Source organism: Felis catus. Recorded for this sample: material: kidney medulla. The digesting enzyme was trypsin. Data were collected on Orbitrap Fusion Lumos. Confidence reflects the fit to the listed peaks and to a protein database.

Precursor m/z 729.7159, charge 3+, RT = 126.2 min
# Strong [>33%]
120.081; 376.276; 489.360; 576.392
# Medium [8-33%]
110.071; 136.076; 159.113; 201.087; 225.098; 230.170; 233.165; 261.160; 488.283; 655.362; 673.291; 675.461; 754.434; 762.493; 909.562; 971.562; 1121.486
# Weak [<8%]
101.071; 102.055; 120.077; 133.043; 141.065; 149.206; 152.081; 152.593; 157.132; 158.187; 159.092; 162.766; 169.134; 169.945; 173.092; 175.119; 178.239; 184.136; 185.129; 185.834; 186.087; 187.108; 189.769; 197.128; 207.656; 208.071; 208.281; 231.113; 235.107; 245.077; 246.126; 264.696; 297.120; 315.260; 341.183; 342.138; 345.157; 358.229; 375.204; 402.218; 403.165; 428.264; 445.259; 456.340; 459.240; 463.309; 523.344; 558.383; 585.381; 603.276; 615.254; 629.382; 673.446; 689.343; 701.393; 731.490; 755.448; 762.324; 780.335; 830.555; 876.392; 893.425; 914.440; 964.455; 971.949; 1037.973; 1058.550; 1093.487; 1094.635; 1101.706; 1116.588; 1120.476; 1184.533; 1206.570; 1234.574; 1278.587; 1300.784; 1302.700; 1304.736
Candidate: FLNSGTC[Carbamidomethyl]IAEGQFSVSLK[TMT6plex] (99%)
Modifications: carbamidomethylation on C7 and a TMT 6/10/11-plex tag on K18
Chemical formula: C94[13C]4H156N23[15N]O30S
Calculated monoisotopic mass: 2186.1244 Da
Mass error: +0.7 ppm
Matched intensity: 58%
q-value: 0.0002
Source protein: Acrosin (CFI, A0ABI7ZBP8)
Organism: Felis catus
Measured neutral mass: 2186.126 Da
Residues the ladder does not order: F1-L2, S4-C7, G11-Q12
What each peak is: 101.071 immonium Q | 102.055 immonium E | 120.081 immonium F | 133.043 immonium C(cam) | 157.132 internal-IA-CO | 159.113 internal-SV-CO | 173.092 internal-AE-CO | 185.129 internal-IA | 186.087 internal-GQ | 187.108 internal-SV | 201.087 internal-AE | 230.170 intact tag | 233.165 a2 | 235.107 internal-FS | 261.160 b2 | 345.157 internal-C[Carbamidomethyl]IA | 375.204 b3 | 376.276 y1 | 489.360 y2 | 558.383 y3-H2O | 576.392 y3 | 603.276 b6-NH3 | 675.461 y4 | 762.324 b7-H2O | 762.493 y5 | 780.335 b7 | 876.392 b8-NH3 | 893.425 b8 | 909.562 y6 | 964.455 b9 | 1094.635 y8 | 1278.587 b12